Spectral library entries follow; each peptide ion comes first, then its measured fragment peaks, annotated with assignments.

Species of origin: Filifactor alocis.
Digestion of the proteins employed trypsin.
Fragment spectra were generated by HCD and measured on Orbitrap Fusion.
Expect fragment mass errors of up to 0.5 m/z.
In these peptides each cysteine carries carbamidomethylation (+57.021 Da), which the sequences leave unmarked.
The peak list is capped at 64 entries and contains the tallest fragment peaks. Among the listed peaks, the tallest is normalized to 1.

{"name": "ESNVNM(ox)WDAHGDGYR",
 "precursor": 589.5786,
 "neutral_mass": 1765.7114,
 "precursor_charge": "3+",
 "masses": [185.03, 202.11, 295.05, 313.18, 331.11, 344.92, 350.31, 352.64, 366.97, 373.02, 384.16, 386.82, 388.16, 395.19, 398.87, 402.11, 426.91, 428.60, 443.30, 444.65, 445.88, 449.47, 450.38, 451.67, 461.23, 462.37, 465.86, 470.81, 489.47, 492.94, 497.09, 498.56, 509.36, 516.79, 521.33, 530.02, 534.29, 538.78, 547.75, 552.27, 553.56, 556.85, 557.77, 567.28, 568.83, 570.47, 577.84, 612.17, 625.88, 628.67, 637.34, 657.28, 669.20, 669.92, 683.30, 704.22, 711.97, 769.49, 770.38, 775.35, 818.23, 831.93, 931.33, 1076.33],
 "heights": [0.21, 0.22, 0.24, 0.50, 0.18, 0.18, 0.27, 0.23, 0.18, 0.26, 0.33, 0.49, 0.49, 0.29, 0.18, 0.24, 0.22, 0.28, 0.18, 0.20, 0.32, 0.74, 0.18, 0.55, 0.18, 0.40, 0.48, 0.27, 0.22, 0.30, 0.36, 0.33, 0.22, 0.30, 0.19, 0.24, 0.24, 0.64, 0.21, 0.35, 0.90, 0.62, 0.28, 0.40, 0.21, 0.20, 0.24, 0.30, 0.45, 0.21, 0.32, 0.36, 0.45, 0.44, 0.37, 0.24, 0.66, 1.00, 0.23, 0.19, 0.21, 0.21, 0.35, 0.39],
 "label": ["", "", "", "", "b3", "", "", "y6++", "", "", "", "", "y7++", "y3", "", "", "", "", "", "", "y8++", "", "", "", "", "", "", "", "", "", "b8++", "", "", "", "", "", "", "y9++", "", "", "", "", "", "y5", "", "", "", "y10++", "", "", "", "", "y11++", "", "", "y6", "", "", "", "y7", "", "", "", "y9"]}
Confidence: confident, 99%

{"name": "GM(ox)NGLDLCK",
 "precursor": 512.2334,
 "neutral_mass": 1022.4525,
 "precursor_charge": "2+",
 "masses": [140.97, 147.01, 157.12, 157.93, 171.10, 173.98, 184.99, 188.04, 202.02, 204.99, 216.96, 235.05, 255.08, 277.07, 286.09, 295.21, 304.02, 307.10, 308.37, 312.04, 313.06, 322.50, 330.13, 386.87, 388.94, 391.44, 398.12, 400.10, 420.20, 423.24, 425.18, 443.89, 451.82, 454.01, 468.29, 471.61, 472.36, 480.13, 480.77, 481.56, 489.43, 494.83, 503.46, 535.20, 536.28, 581.21, 582.23, 604.34, 653.28, 694.28, 695.25, 705.35, 706.26, 785.33, 790.44, 794.24, 802.35, 803.51, 805.32, 819.30, 820.36, 822.34, 919.34, 920.43],
 "heights": [0.12, 0.44, 0.15, 0.09, 0.09, 0.17, 0.09, 0.41, 0.12, 0.52, 0.10, 0.12, 0.10, 0.08, 0.11, 0.17, 0.12, 0.32, 0.14, 0.13, 0.16, 0.08, 0.08, 0.15, 0.09, 0.09, 0.14, 0.09, 0.36, 0.10, 0.10, 0.14, 0.12, 0.18, 0.09, 0.26, 0.12, 0.29, 0.38, 0.09, 0.11, 0.12, 0.15, 0.49, 0.17, 0.43, 0.09, 0.15, 0.10, 0.38, 0.14, 0.50, 0.17, 0.09, 0.36, 0.08, 0.26, 0.09, 0.09, 1.00, 0.37, 0.13, 0.19, 0.09],
 "label": ["", "y1", "", "", "", "", "", "", "", "b2", "", "", "", "", "", "", "", "y2", "", "", "", "", "", "", "", "", "", "", "y3", "", "", "", "", "", "", "", "", "", "", "", "", "", "precursor-H2O++", "y4", "y4 13C", "", "", "b6", "", "", "", "y6", "y6 13C", "", "", "", "y7-NH3", "y7-NH3 13C", "", "y7", "y7 13C", "", "", ""]}
Confidence: confident, 99%

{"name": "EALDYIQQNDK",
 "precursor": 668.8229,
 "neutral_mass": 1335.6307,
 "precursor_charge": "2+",
 "masses": [147.10, 155.08, 157.18, 173.06, 182.96, 201.01, 202.06, 229.05, 249.05, 251.00, 262.26, 268.18, 279.01, 296.15, 297.12, 300.03, 314.09, 342.99, 357.03, 358.19, 359.08, 360.03, 360.93, 365.13, 376.13, 392.13, 411.12, 412.20, 429.21, 459.31, 468.29, 469.26, 470.28, 479.12, 486.21, 487.11, 504.18, 505.21, 546.24, 564.26, 574.30, 575.32, 592.16, 597.29, 614.18, 615.22, 616.25, 632.24, 633.23, 634.28, 745.31, 746.32, 747.20, 762.29, 891.32, 908.32, 909.42, 910.40, 1023.41, 1024.36, 1025.32, 1136.40, 1137.36, 1138.35],
 "heights": [0.12, 0.13, 0.08, 0.48, 0.34, 0.75, 0.12, 0.29, 0.11, 0.18, 0.19, 0.09, 0.09, 0.29, 0.08, 0.12, 0.11, 0.11, 0.08, 0.09, 0.21, 0.08, 0.11, 0.24, 0.28, 0.18, 0.57, 0.28, 0.19, 0.08, 0.08, 0.10, 0.08, 0.14, 0.14, 0.33, 0.34, 0.20, 0.12, 0.08, 0.19, 0.08, 0.12, 0.08, 0.24, 0.57, 0.17, 0.60, 0.36, 0.09, 1.00, 0.43, 0.12, 0.09, 0.11, 0.71, 0.50, 0.16, 0.84, 0.65, 0.19, 0.17, 0.24, 0.11],
 "label": ["y1", "", "", "a2", "b2-H2O", "b2", "", "", "", "", "", "", "", "b3-H2O", "", "", "b3", "", "", "", "y3-NH3", "", "", "", "y3", "", "b4-H2O", "", "b4", "", "", "", "", "", "y4-H2O", "y4-NH3", "y4", "", "", "a5", "", "", "b5", "", "", "y5-NH3", "y5-NH3 13C", "y5", "", "", "y6", "y6 13C", "", "", "y7-NH3", "y7", "y7 13C", "", "y8", "y8 13C", "", "y9", "", ""]}
Confidence: confident, 99%

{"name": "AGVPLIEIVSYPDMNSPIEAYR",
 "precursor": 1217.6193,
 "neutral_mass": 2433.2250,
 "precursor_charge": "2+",
 "masses": [147.15, 183.09, 211.18, 228.23, 244.05, 295.92, 324.20, 338.18, 339.16, 356.28, 367.16, 409.15, 424.85, 438.28, 439.14, 452.23, 453.26, 506.24, 523.40, 524.40, 538.38, 551.24, 552.17, 553.15, 556.10, 557.17, 566.31, 567.28, 568.25, 569.34, 581.51, 652.32, 662.38, 665.41, 666.45, 680.25, 681.25, 685.26, 694.36, 734.24, 748.32, 749.38, 765.40, 793.37, 794.49, 798.27, 835.38, 892.47, 949.30, 961.48, 1080.42, 1081.30, 1124.41, 1292.45, 1293.44, 1455.63, 1456.57, 1542.53, 1543.57, 1641.68, 1642.63, 1754.66, 1883.64, 1884.67],
 "heights": [0.04, 0.10, 0.10, 0.04, 0.04, 0.05, 0.08, 0.05, 0.05, 0.05, 0.04, 0.05, 0.05, 0.13, 0.03, 0.09, 0.23, 0.04, 0.07, 0.04, 0.05, 0.11, 0.06, 0.04, 0.04, 0.04, 0.20, 0.07, 0.04, 0.04, 0.06, 0.08, 0.05, 0.23, 0.04, 0.14, 0.04, 0.05, 0.05, 0.04, 0.05, 0.05, 0.10, 0.26, 0.04, 0.04, 0.07, 0.10, 0.04, 0.06, 0.11, 0.05, 0.05, 1.00, 0.50, 0.23, 0.18, 0.31, 0.22, 0.17, 0.11, 0.06, 0.07, 0.07],
 "label": ["", "", "", "", "", "", "", "y2", "", "", "", "y3", "", "b5", "b5 13C", "", "", "", "a6", "", "", "b6", "", "", "", "", "", "", "", "", "", "a7", "b7-H2O", "", "", "b7", "b7 13C", "", "", "", "y6", "", "a8", "b8", "b8 13C", "", "y7", "b9", "y8", "b10-H2O", "y9", "y9 13C", "b11-H2O", "y11", "y11 13C", "y12", "y12 13C", "y13", "y13 13C", "y14", "y14 13C", "y15", "y16", "y16 13C"]}
Confidence: confident, 99%

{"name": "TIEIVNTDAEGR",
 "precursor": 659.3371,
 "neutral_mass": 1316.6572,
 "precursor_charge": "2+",
 "masses": [182.19, 187.11, 188.16, 197.20, 214.15, 215.19, 216.04, 225.15, 232.08, 243.12, 244.03, 248.94, 263.06, 326.15, 342.33, 343.49, 344.17, 345.19, 358.15, 361.18, 376.13, 384.27, 422.64, 427.17, 429.22, 431.32, 432.19, 439.23, 456.21, 457.14, 458.21, 503.61, 538.57, 547.28, 548.21, 554.22, 556.34, 590.00, 648.20, 649.22, 650.52, 728.53, 744.07, 745.24, 746.27, 762.28, 763.27, 780.45, 828.42, 843.35, 844.24, 845.14, 861.30, 862.25, 941.35, 942.54, 957.31, 974.47, 975.39, 1055.30, 1085.35, 1086.40, 1103.35, 1104.39],
 "heights": [0.02, 1.00, 0.06, 0.04, 0.03, 0.46, 0.09, 0.02, 0.09, 0.15, 0.03, 0.02, 0.05, 0.02, 0.03, 0.02, 0.46, 0.04, 0.02, 0.02, 0.04, 0.03, 0.05, 0.02, 0.07, 0.03, 0.11, 0.03, 0.04, 0.23, 0.04, 0.02, 0.02, 0.08, 0.02, 0.02, 0.04, 0.03, 0.12, 0.04, 0.03, 0.03, 0.02, 0.08, 0.02, 0.59, 0.16, 0.02, 0.04, 0.03, 0.05, 0.05, 0.71, 0.22, 0.02, 0.03, 0.04, 0.29, 0.15, 0.03, 0.08, 0.06, 0.62, 0.32],
 "label": ["", "a2", "", "b2-H2O", "y2-H2O", "b2", "", "", "y2", "", "", "", "", "b3-H2O", "", "", "b3", "", "", "y3", "", "", "", "", "a4", "", "y4", "b4-H2O", "", "b4", "b4 13C", "", "", "y5", "y5 13C", "", "b5", "", "y6", "y6 13C", "", "", "", "y7-NH3", "y7-NH3 13C", "y7", "y7 13C", "", "", "y8-H2O", "y8-NH3", "", "y8", "y8 13C", "", "", "", "y9", "y9 13C", "", "", "", "y10", "y10 13C"]}
Confidence: confident, 99%